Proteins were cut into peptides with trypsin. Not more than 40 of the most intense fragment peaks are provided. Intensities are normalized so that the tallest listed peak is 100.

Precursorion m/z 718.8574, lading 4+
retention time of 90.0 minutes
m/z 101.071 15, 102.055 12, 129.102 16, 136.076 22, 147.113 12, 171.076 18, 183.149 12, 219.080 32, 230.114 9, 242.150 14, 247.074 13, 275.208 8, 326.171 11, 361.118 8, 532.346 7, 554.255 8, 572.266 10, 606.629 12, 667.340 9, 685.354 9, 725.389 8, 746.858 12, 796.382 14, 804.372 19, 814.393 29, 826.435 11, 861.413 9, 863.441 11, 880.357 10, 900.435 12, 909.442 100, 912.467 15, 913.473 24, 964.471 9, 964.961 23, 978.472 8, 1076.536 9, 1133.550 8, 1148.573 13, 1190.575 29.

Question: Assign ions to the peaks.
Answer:
y(1) 147.113
y(2) 275.208
y(4) 532.346
y(7) 863.441
y(8) 978.472
y(10) 1148.573
y(13)++ 746.858
y(14)++ 804.372
y(16)++ 909.442
y(16)+++ 606.629
b(2) 230.114
b(6) 572.266
b(7) 685.354
b(8) 814.393
y(1)-H2O 129.102
y(16)-H2O++ 900.435
y(17)-H2O++ 964.471
y(17)-NH3++ 964.961
b(6)-H2O 554.255
b(7)-H2O 667.340
b(8)-H2O 796.382
internal IQ 242.150
internal PLN(+0.98) 326.171
immonium Q 101.071
immonium E 102.055

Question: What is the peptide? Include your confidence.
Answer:
1. TQDGVALEIQPLN(+0.98)SQEGLDSEDKEKK, probability 0.95

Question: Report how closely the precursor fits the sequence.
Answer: +0.7 ppm, based on a calculated m/z of 718.8569.